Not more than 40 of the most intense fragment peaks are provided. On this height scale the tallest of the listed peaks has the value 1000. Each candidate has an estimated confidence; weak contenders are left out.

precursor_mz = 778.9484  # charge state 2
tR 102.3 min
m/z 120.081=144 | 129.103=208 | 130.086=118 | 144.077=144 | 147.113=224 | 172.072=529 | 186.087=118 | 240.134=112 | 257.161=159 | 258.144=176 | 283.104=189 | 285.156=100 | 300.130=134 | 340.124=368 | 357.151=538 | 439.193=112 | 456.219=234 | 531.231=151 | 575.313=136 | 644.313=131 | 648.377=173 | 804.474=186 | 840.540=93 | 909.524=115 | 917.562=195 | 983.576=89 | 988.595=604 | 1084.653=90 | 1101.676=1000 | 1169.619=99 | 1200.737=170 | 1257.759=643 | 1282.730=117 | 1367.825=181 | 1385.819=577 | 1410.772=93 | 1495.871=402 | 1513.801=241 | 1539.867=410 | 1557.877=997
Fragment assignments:
  129.10 y1-H2O
  130.09 y1-NH3
  144.08 a1
  147.11 y1
  172.07 b1
  186.09 int(QG)
  257.16 y2-H2O
  258.14 y2-NH3
  283.10 b2-NH3
  285.16 int(QGV)
  300.13 b2
  340.12 b3-NH3
  357.15 b3
  439.19 b4-NH3
  456.22 b4
  648.38 y5
  804.47 y6
  909.52 b8
  917.56 y7
  988.60 y8
  1084.65 y9-NH3
  1101.68 y9
  1200.74 y10
  1257.76 y11
  1282.73 b11
  1385.82 y12
  1410.77 b12
Likeliest peptide: [+43.0058]-QQGVLALRPYLQK
Match probability: 0.80
Not ruled out: something unlisted 0.20

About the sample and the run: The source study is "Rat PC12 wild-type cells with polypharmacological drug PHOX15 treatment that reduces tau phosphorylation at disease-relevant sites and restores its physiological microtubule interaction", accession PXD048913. Organism(s): Rattus norvegicus. Cleaved with trypsin. Tandem mass spectra were obtained on Q Exactive.